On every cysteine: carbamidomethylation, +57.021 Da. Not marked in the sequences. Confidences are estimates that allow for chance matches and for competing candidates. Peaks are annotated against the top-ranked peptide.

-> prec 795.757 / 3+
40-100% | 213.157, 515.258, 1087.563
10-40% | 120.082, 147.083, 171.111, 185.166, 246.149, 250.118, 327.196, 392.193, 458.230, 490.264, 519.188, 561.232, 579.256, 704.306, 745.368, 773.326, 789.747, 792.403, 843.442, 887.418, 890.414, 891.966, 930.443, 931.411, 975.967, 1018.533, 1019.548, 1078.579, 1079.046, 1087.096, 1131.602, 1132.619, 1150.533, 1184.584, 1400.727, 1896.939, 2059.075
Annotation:
y4: 458.23
y5 +G: 515.26
y9: 1018.53
y10 +I: 1131.60
y18: 2059.08
b2 +LV: 213.16
b4 +NY: 490.26
a2: 185.17
p-H2O³⁺: 789.75
Hits:
1) LVNYNSVVVEHILNYLGPDAR (strong)
Monoisotopic mass: 2384.2488 Da
Backbone bonds with an ion: 7 of 20

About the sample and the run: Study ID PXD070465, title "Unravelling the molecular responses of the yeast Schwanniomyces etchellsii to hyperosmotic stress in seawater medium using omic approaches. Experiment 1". Recorded for this sample: organism: Schwanniomyces etchellsii; strain: CECT 11406; material: yeast cells. Cleavage enzyme: trypsin. For these measurements the instrument was TripleTOF 6600+.